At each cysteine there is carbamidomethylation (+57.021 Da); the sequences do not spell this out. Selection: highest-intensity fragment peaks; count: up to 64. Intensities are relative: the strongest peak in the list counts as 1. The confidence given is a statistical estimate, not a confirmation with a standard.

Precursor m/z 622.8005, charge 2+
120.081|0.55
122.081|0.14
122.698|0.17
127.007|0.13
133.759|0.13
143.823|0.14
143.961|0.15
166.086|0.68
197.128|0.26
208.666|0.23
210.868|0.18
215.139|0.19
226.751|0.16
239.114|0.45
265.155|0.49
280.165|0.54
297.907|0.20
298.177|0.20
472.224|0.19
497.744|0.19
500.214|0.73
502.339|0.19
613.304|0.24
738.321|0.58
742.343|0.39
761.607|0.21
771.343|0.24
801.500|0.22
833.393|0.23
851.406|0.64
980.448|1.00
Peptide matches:
1) THPSWELEVF (99%)
Modified residues: none | Calculated mass: 1243.5873 Da | Backbone bonds with an ion: 5 of 9 | Source protein: phenylalanine--tRNA ligase (fars-2, G5ECI8) | Organism: Caenorhabditis elegans | Observed mass: 1243.586 Da | Stretches of unproven order: T1-H2, P3-E6
Annotation: 980.448 b8, 500.214 PSWE internal, 166.086 y1, 851.406 b7, 738.321 b6, 120.081 Imm-F, 265.155 y2, 239.114 b2, 742.343 PSWELE internal, 833.393 b7-H2O

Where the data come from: Sample source (organism): Caenorhabditis elegans. Experimental condition: strain: syp-4::ha(ie29); gfp::cosa-1(meIs8); genotype: HA-tagged SYP-4, GFP-tagged COSA-1; material: meiotic nuclei from germline; time: young adult (48 hours after L1); medium: peptone-enriched nematode growth medium with E. coli OP50; treatment: bait: anti-HA antibody (SYP-4::HA); extract: anti-HA immunoprecipitation, in-gel digestion. Proteins were digested with chymotrypsin.